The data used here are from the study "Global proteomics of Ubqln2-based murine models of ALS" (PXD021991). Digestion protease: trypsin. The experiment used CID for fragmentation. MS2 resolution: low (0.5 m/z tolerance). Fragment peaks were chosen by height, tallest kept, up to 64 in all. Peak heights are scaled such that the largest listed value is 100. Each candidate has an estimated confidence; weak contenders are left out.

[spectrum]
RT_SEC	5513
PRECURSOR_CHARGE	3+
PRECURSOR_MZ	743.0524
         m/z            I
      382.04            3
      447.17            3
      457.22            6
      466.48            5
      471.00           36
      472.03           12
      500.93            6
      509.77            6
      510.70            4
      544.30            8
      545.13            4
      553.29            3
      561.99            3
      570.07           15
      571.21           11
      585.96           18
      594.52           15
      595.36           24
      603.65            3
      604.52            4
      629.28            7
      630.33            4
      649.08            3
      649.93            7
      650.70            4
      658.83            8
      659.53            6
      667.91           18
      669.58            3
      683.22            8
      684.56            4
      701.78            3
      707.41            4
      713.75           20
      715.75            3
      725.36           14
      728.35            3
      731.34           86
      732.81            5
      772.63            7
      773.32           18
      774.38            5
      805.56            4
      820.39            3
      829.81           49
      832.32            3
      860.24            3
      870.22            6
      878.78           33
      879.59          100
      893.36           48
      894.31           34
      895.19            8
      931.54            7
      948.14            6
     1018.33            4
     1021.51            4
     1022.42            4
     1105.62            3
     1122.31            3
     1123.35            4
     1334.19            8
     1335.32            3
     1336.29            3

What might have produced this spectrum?
(tmt)-VNSVGSSASSTQPLLVHEDA (prob. 99%)

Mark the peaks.
y8(2+): 447.17
y4: 471.00
y4 isotope: 472.03
b10-H2O(2+): 544.30
y5: 570.07
b4: 629.28
b4 isotope: 630.33
b12(2+): 667.91
y6: 683.22
b6: 773.32
b6 isotope: 774.38
b15-H2O(2+): 820.39
b15(2+): 829.81
b16(2+): 878.78
y8: 893.36
y8 isotope: 894.31
b8: 931.54
y9: 1021.51

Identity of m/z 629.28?
m/z 629.28 is labelled b4, which refers to the first 4 residues (VNSV), charge 1+.

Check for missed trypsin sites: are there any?
Zero missed sites.